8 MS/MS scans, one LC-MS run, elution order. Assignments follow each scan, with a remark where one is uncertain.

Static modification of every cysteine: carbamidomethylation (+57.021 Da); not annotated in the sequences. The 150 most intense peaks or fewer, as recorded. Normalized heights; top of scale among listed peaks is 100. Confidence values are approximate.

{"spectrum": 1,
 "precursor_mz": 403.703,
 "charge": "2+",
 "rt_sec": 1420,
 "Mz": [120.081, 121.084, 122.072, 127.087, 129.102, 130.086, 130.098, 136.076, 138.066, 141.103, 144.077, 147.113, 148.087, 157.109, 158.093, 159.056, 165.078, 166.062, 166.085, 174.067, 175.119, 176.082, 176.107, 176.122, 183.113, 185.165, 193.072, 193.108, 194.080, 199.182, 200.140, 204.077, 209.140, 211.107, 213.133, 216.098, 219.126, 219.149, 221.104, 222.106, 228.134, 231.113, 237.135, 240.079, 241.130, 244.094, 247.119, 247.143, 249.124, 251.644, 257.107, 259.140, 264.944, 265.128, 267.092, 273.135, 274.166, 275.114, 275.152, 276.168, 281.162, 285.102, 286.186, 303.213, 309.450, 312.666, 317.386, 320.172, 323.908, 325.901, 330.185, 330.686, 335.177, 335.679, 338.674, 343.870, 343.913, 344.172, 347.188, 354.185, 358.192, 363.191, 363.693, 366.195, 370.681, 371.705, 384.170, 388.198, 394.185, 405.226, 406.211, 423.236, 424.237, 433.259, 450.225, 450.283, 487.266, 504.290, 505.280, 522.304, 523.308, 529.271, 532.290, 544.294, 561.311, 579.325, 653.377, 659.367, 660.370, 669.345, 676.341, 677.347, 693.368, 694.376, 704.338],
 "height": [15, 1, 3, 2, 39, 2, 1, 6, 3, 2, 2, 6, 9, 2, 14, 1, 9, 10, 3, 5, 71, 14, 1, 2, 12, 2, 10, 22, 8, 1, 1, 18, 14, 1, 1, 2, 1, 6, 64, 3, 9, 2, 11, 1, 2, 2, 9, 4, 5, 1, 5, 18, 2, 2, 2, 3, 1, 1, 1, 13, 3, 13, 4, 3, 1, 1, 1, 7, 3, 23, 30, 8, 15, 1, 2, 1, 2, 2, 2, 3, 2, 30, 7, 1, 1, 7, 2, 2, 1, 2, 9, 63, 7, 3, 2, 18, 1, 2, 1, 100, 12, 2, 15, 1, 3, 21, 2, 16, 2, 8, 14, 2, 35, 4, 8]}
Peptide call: unidentified

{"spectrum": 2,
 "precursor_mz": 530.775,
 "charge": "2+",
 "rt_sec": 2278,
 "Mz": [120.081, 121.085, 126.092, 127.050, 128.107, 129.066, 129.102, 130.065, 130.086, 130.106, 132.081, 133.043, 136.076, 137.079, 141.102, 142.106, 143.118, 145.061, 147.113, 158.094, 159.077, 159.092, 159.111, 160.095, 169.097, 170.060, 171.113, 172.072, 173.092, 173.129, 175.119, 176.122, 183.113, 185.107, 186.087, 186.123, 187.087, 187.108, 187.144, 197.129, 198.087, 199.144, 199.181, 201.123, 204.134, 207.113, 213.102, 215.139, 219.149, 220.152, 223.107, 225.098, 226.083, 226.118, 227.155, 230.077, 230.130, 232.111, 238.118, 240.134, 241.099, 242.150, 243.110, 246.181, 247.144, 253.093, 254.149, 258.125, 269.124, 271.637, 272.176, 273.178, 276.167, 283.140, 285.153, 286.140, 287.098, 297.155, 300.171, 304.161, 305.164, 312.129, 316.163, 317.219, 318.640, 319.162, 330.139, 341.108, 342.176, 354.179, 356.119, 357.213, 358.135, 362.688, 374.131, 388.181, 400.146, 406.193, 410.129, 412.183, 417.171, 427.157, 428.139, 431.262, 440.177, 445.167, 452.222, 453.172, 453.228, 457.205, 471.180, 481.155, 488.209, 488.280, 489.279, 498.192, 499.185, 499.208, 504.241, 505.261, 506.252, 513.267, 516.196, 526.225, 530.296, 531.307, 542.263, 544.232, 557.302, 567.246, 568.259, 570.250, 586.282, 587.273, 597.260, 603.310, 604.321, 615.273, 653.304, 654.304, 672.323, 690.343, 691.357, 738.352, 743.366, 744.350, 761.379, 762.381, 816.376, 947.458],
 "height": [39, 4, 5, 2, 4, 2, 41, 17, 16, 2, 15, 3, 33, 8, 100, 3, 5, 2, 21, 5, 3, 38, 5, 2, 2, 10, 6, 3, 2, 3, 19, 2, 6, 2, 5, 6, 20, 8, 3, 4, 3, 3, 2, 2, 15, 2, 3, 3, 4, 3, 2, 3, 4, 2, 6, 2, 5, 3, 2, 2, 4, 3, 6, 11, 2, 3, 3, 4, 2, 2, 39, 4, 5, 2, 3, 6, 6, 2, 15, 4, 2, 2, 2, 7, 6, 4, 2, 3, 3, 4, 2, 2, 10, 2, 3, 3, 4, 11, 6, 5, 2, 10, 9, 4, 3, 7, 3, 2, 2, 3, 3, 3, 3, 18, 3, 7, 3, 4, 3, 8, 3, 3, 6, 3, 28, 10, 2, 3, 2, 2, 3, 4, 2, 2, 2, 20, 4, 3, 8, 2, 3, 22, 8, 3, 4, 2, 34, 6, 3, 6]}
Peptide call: no reliable match

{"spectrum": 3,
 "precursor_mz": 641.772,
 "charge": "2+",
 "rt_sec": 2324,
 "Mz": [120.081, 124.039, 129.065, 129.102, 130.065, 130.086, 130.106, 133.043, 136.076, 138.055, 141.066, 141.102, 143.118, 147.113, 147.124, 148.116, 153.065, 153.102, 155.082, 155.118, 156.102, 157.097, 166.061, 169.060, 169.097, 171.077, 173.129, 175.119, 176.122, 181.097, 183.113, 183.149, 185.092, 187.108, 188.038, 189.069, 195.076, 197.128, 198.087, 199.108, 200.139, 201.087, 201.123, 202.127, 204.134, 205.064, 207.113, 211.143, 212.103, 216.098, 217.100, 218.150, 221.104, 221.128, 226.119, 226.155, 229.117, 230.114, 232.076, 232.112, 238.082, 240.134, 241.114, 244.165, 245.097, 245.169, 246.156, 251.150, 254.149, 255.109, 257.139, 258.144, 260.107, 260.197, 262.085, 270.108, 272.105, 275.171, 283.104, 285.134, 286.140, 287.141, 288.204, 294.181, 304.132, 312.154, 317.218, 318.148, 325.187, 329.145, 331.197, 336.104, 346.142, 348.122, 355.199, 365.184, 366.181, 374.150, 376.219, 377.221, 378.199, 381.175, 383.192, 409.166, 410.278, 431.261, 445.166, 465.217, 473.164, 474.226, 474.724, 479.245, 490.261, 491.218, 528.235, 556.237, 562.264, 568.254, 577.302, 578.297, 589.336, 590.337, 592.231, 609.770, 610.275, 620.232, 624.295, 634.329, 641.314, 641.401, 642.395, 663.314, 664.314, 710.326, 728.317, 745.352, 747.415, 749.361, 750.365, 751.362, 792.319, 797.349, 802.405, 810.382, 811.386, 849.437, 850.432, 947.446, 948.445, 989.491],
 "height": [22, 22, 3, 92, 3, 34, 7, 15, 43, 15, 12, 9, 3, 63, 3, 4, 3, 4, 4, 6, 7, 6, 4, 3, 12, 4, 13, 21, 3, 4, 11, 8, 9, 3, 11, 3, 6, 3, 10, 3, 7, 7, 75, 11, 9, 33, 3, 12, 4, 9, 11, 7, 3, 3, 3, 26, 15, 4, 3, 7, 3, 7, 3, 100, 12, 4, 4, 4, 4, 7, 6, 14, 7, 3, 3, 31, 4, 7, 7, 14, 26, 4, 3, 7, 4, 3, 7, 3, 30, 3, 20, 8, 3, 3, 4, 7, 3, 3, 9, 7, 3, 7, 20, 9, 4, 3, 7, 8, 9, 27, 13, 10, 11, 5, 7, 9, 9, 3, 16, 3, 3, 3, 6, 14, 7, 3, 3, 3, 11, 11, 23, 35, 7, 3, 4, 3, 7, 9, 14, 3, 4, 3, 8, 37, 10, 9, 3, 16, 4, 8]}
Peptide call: M[Oxidation]GMHFTACSPK
Probability correct: 99%
Also possible: none in contention
Backbone bonds with an ion: 10 of 10; Taxon: Treponema denticola; Order not fixed by the main ion series: none
Labelled peaks: 244.165: y2, 129.102: y1-H2O, 147.113: y1, 810.382: y7, 663.314: y6, 130.086: y1-NH3, 205.064: b2, 474.226: y8++, 226.155: y2-H2O, 120.081: F immonium, 331.197: y3, 947.446: y8, 133.043: C(cam) immonium, 609.770: parent-CH4SO++, 474.724: y8++ isotope, 141.066: b2-CH4SO, 811.386: y7 isotope, 473.164: b4, 562.264: y5, 556.237: b5-CH4SO, 409.166: b4-CH4SO, 336.104: b3, 465.217: y8-H2O++, 610.275: parent-CH4SO++ isotope, 664.314: y6 isotope, 130.106: y1-H2O isotope, 445.166: a4, 272.105: b3-CH4SO, 148.116: y1 isotope, 728.317: b7-CH4SO, 792.319: b7, 245.169: y2 isotope, 948.445: y8 isotope, 568.254: y10++, 620.232: b5

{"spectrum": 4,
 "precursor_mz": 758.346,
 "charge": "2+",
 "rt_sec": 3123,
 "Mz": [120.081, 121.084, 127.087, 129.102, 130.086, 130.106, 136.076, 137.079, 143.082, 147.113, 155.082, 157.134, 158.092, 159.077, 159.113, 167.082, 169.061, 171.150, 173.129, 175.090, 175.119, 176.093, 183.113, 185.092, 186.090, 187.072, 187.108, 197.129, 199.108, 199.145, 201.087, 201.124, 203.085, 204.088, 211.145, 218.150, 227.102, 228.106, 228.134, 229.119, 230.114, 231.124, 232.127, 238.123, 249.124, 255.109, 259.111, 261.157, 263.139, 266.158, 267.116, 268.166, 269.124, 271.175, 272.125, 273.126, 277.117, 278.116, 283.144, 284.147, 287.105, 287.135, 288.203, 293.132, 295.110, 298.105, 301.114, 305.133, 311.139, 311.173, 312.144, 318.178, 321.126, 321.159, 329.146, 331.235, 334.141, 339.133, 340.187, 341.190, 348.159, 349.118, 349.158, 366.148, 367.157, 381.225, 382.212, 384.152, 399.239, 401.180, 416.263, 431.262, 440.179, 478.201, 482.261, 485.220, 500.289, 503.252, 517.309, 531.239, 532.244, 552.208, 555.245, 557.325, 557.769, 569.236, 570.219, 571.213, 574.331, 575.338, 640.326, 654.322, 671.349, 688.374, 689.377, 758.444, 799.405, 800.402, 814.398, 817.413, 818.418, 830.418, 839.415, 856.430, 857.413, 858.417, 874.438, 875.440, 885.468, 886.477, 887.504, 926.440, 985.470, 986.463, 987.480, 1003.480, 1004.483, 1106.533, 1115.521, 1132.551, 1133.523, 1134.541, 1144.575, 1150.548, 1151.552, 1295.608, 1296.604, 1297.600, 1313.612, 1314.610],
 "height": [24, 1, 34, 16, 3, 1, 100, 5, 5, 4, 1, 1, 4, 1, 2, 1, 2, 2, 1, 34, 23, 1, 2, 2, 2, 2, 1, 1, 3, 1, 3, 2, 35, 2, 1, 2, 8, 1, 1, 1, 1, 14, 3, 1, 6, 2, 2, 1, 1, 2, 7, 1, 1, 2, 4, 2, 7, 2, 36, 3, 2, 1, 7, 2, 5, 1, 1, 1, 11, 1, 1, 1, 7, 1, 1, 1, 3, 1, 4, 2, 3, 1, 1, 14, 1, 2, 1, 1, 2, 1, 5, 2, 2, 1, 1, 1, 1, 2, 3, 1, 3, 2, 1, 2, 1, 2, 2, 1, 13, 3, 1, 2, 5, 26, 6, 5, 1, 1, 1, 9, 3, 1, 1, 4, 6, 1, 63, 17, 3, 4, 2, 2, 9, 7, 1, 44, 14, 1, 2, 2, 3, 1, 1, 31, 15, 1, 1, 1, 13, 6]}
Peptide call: AMYFEGENGTQIR
Probability correct: 99%
Also possible: none in contention
Backbone bonds with an ion: 11 of 12; Taxon: Treponema denticola; Order not fixed by the main ion series: A1-M2
Labelled peaks: 136.076: Y immonium, 874.438: y8, 1003.480: y9, 283.144: internal-YF-CO, 203.085: b2, 175.090: a2, 1150.548: y10, 688.374: y6, 120.081: F immonium, 175.119: y1, 875.440: y8 isotope, 1151.552: y10 isotope, 366.148: b3, 1004.483: y9 isotope, 574.331: y5, 1313.612: y11, 311.139: internal-YF, 985.470: y9-H2O, 817.413: y7, 288.203: y2, 277.117: internal-FE, 267.116: internal-MY-CO, 1314.610: y11 isotope, 857.413: y8-NH3, 689.377: y6 isotope, 249.124: internal-FE-CO, 137.079: Y immonium isotope, 416.263: y3, 671.349: y6-NH3, 295.110: internal-MY, 856.430: y8-H2O, 158.092: y1-NH3, 517.309: y4, 1133.523: y10-NH3, 334.141: internal-FEG, 818.418: y7 isotope, 284.147: internal-YF-CO isotope, 575.338: y5 isotope, 399.239: y3-NH3, 440.179: internal-YFE, 187.072: internal-EG, 271.175: y2-NH3, 169.061: internal-EG-H2O, 204.088: b2 isotope, 401.180: internal-NGTQ, 312.144: internal-YF isotope, 159.077: internal-GT, 176.093: a2 isotope, 301.114: internal-GEN, 799.405: y7-H2O, 121.084: F immonium isotope, 858.417: y8-NH3 isotope, 269.124: internal-GTQ-H2O, 287.135: internal-GTQ, 1295.608: y11-H2O, 230.114: internal-TQ
Looks chimeric with: AAEVTVQSSGTFSTK/2 at m/z 756.88, with 143.082: b2, 147.113: y1, 272.125: b3, 482.261: y4, 640.326: y6, 814.398: y8

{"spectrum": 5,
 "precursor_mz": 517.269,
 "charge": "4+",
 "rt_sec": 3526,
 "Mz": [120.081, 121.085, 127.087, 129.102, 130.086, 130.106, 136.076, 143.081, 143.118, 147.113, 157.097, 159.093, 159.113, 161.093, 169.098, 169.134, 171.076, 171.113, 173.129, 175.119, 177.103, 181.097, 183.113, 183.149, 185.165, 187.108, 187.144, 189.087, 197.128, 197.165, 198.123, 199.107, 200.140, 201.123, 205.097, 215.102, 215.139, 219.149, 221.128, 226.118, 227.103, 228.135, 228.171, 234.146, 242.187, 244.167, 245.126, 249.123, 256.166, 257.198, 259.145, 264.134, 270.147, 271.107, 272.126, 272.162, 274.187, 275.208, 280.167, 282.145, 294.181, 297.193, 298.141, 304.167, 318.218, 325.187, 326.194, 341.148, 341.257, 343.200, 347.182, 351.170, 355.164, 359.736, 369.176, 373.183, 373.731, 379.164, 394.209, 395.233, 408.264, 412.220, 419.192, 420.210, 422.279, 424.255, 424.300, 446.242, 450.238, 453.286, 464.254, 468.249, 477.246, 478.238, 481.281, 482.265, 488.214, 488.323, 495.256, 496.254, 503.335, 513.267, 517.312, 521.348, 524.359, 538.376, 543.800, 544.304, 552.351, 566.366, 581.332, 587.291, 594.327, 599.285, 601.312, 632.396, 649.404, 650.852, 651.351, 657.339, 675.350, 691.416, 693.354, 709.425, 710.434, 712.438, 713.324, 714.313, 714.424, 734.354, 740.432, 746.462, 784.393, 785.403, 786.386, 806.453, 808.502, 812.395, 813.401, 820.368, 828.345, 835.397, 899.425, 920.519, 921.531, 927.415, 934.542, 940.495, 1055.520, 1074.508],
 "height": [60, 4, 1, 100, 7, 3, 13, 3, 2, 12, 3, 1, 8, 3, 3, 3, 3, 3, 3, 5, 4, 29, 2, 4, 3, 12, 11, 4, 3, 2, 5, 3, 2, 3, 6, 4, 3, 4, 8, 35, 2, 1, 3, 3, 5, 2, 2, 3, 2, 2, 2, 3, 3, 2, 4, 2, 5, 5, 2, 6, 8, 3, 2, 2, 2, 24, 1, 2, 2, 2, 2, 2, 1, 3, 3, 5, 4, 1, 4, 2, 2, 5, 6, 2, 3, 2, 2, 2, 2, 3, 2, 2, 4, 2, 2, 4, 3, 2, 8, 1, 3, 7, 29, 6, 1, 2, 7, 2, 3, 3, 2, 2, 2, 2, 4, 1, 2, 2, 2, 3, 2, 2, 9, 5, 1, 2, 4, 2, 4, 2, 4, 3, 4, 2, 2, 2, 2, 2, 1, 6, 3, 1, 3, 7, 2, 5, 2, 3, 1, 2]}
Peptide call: FGVDVTFVDTRDPENVKK
Probability correct: 90%
Also possible: none in contention
Backbone bonds with an ion: 9 of 17; Taxon: Treponema denticola; Order not fixed by the main ion series: F1-G2, V5-F7, T10-E14, N15-V16
Labelled peaks: 129.102: y1-H2O, 120.081: F immonium, 147.113: y1, 130.086: y1-NH3, 543.800: y9++, 205.097: b2, 419.192: b4, 275.208: y2, 177.103: a2, 601.312: y10++, 121.085: F immonium isotope, 130.106: y1-H2O isotope, 650.852: y11++, 544.304: y9++ isotope, 651.351: y11++ isotope, 488.323: y4, 304.167: b3, 257.198: y2-H2O

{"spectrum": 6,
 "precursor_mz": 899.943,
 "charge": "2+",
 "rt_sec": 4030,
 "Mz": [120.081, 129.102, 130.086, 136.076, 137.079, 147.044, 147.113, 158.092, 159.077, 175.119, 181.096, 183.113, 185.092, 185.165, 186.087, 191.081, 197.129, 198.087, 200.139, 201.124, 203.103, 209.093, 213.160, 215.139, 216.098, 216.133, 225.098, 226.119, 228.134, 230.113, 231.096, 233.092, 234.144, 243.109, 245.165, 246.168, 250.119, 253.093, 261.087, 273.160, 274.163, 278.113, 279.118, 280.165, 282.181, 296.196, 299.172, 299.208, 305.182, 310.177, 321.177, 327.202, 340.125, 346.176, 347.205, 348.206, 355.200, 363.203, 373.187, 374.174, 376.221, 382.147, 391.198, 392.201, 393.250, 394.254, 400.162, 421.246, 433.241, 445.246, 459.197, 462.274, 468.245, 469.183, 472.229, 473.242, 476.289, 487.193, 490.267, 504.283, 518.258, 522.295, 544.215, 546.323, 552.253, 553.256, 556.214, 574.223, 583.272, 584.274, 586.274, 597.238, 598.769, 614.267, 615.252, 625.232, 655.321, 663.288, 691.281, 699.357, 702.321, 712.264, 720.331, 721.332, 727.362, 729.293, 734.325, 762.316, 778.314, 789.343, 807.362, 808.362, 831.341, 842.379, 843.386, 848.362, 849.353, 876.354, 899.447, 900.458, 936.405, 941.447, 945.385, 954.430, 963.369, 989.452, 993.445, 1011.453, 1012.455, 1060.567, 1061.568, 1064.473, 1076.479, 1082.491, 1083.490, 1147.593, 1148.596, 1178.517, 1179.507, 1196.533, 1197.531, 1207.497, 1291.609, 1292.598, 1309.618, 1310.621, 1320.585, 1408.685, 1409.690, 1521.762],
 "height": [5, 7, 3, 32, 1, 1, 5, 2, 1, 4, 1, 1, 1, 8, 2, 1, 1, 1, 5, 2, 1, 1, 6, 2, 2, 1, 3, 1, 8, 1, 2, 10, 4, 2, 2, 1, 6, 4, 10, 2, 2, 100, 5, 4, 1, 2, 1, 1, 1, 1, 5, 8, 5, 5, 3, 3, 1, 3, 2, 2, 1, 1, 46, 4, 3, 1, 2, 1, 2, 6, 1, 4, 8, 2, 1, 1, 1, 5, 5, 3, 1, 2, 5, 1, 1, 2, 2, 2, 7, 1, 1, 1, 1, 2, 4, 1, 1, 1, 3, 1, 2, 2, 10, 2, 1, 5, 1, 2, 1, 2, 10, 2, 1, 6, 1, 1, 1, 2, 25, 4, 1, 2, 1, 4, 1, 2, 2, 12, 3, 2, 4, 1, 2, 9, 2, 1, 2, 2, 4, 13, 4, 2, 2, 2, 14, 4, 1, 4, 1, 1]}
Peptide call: YNLVINAGFSHDFSSK
Probability correct: 99%
Also possible: none in contention
Backbone bonds with an ion: 14 of 15; Taxon: Treponema denticola; Order not fixed by the main ion series: Y1-N2
Labelled peaks: 278.113: b2, 391.198: b3, 136.076: Y immonium, 1309.618: y12, 1196.533: y11, 1011.453: y9, 807.362: y7, 261.087: b2-NH3, 720.331: y6, 1082.491: y10, 185.165: internal-LV-CO, 327.202: internal-NLV, 468.245: y4, 228.134: internal-NL, 583.272: y5, 129.102: y1-H2O, 213.160: internal-LV, 250.119: a2, 340.125: internal-SHD, 490.267: b4, 120.081: F immonium, 279.118: b2 isotope, 487.193: internal-FSHD, 321.177: y3, 200.139: internal-NL-CO, 147.113: y1, 1310.621: y12 isotope, 253.093: internal-HD, 1179.507: y11-NH3, 1408.685: y13, 954.430: y8, 1197.531: y11 isotope, 462.274: a4, 392.201: b3 isotope, 234.144: y2, 130.086: y1-NH3, 363.203: a3, 1012.455: y9 isotope, 225.098: internal-SH, 186.087: internal-NA, 702.321: y6-H2O, 1083.490: y10 isotope, 1291.609: y12-H2O, 1178.517: y11-H2O, 993.445: y9-H2O, 808.362: y7 isotope, 373.187: b3-H2O, 158.092: internal-NA-CO, 374.174: b3-NH3, 721.332: y6 isotope, 400.162: internal-HDF, 243.109: internal-NAG, 1064.473: y10-H2O, 299.172: internal-INA, 598.769: y11++, 1409.690: y13 isotope, 216.133: y2-H2O, 473.242: b4-NH3, 137.079: Y immonium isotope, 584.274: y5 isotope, 1521.762: y14

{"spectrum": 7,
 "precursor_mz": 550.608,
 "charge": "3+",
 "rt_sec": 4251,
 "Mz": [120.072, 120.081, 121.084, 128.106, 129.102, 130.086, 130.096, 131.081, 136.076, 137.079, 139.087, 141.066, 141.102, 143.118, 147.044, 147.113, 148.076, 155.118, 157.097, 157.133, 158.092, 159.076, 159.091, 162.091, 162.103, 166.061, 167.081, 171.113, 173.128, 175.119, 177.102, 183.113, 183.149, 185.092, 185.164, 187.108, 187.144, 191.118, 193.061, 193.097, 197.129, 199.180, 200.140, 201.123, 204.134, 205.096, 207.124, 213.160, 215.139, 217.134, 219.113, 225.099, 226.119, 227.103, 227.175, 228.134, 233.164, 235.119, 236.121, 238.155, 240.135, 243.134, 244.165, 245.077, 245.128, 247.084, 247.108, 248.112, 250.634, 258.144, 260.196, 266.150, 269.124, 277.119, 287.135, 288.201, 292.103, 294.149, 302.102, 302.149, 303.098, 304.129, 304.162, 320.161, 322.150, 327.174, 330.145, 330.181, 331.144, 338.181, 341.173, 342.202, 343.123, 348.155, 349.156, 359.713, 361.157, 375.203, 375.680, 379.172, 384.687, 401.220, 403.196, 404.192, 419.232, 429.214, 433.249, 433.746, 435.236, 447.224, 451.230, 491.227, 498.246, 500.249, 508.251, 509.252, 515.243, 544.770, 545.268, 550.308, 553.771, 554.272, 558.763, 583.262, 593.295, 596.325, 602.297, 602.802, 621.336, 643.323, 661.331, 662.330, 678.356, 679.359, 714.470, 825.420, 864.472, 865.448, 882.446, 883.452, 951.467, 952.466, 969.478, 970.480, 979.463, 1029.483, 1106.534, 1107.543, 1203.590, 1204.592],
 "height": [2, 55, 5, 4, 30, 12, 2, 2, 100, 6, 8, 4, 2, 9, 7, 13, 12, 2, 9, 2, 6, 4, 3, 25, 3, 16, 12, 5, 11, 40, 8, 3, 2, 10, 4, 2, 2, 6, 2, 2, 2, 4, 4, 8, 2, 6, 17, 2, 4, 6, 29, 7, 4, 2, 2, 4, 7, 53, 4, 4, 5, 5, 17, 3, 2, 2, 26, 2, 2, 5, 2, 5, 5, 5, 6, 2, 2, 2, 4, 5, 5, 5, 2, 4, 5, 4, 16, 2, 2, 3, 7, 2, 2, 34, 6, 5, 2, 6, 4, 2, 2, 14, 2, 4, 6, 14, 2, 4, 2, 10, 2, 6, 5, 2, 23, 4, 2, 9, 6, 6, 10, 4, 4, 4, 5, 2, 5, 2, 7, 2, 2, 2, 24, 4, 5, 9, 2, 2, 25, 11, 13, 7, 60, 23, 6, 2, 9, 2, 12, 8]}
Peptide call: none found

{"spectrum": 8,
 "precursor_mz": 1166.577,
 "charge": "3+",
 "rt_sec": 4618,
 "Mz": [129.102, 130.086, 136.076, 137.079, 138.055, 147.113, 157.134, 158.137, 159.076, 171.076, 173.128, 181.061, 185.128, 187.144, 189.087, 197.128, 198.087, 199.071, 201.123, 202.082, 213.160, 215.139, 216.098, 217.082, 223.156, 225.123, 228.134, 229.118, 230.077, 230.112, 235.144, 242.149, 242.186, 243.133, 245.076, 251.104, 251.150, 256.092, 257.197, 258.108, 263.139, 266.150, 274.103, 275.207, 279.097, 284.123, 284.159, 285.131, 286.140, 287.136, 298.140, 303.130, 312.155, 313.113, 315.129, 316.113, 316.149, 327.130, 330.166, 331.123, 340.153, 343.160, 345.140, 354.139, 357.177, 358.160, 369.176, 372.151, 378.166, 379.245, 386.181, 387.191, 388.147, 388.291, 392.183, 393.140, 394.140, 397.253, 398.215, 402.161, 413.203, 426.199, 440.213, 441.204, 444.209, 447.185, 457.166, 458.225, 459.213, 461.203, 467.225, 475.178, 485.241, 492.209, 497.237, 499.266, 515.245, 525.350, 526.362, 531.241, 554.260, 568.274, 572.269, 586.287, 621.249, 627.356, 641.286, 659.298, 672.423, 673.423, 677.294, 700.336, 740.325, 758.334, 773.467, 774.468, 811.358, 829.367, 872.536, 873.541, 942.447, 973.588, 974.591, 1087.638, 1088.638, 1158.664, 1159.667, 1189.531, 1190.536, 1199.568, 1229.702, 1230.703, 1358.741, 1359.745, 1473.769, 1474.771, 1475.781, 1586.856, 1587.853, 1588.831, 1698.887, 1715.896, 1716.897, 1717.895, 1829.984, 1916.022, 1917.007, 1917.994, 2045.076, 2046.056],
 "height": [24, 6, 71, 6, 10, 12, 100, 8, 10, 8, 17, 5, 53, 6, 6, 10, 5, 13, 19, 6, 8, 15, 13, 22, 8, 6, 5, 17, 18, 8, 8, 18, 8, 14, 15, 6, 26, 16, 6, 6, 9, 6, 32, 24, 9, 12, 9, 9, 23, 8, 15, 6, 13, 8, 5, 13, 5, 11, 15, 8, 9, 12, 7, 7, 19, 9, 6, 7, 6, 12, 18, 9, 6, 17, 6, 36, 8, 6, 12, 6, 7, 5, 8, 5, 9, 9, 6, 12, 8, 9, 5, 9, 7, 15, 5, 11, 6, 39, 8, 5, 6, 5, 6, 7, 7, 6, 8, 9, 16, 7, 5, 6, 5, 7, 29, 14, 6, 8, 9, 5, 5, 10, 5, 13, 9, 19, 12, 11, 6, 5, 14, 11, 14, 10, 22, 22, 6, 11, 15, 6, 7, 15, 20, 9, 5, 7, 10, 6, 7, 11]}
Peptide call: no peptide assigned

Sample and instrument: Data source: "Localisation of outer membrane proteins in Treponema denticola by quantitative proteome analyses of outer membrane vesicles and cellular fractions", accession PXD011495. Sample source (organism): Treponema denticola ATCC 35405. The sample: strain: ATCC 35405. Proteins were cut into peptides with trypsin. The measurements were made on Q Exactive.